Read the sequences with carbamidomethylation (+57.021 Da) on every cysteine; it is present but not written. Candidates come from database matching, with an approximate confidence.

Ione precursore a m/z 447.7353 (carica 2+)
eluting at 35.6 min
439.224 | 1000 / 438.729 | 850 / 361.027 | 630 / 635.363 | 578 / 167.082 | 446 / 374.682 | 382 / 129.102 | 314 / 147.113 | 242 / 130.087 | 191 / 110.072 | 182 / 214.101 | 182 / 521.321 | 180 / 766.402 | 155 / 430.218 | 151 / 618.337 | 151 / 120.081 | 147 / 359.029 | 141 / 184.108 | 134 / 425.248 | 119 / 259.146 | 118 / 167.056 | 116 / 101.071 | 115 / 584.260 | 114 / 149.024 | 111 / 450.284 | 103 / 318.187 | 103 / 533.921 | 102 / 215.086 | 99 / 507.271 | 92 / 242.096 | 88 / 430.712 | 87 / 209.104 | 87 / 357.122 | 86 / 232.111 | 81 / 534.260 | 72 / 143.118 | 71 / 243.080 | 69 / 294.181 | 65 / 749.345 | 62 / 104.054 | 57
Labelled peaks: 147.113: y1, 294.181: y2, 450.284: y3, 521.321: y4, 635.363: y5, 318.187: y5++, 766.402: y6, 374.682: b6++, 129.102: y1-H2O, 130.087: y1-NH3, 618.337: y5-NH3, 242.096: b2-H2O, 243.080: b2-NH3, 357.122: b3-NH3, 584.260: b5-NH3, 101.071: a1, 232.111: a2, 438.729: parent-H2O++, 439.224: parent-NH3++, 104.054: immonium M, 120.081: immonium F
Interpretation: QMNARFK
Conf.: 0.99
Alternative assignments: -
PTMs: none | Chemical formula: C38H63N13O10S | Calculated mass: 893.4542 Da | Mass error: +2.1 ppm | Backbone bonds with an ion: 6 of 6 | Order taken from the database: none

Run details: Origin (species): Homo sapiens. The sample: method: Q Exactive, LC-MS/MS. The proteins underwent trypsin digestion. Peptide fragmentation: HCD.